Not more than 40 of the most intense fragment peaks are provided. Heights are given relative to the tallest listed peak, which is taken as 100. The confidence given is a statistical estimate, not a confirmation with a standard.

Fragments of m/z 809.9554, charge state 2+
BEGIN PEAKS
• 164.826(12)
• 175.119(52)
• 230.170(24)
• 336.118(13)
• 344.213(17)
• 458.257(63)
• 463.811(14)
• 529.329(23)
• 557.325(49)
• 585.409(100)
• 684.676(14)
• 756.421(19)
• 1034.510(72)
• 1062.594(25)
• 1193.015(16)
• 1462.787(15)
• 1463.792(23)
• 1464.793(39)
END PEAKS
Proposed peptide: [TMT6plex]-NNVAAGYDIALLR, probability 0.99
Formula: C69[13C]4H120N19[15N]O21; Monoisotopic mass: 1617.9041 Da; Precursor mass error: -4.9 ppm; Explained intensity: 77%; Bonds covered: 6 of 12; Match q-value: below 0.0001
Annotation: y1 = 175.119, whole tag = 230.170, internal GYD = 336.118, b1 = 344.213, b2 = 458.257, a3 = 529.329, b3 = 557.325, y5 = 585.409, b6 = 756.421, b8 = 1034.510, y10 = 1062.594

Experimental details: Source organism: Danio rerio. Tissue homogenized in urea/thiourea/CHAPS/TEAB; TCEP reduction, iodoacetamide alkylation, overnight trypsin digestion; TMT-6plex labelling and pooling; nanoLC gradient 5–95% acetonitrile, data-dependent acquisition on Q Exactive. Conditions of this sample: material: testis; time: 21 days exposure. Peptides were produced with trypsin as the protease. Data were collected on Q Exactive.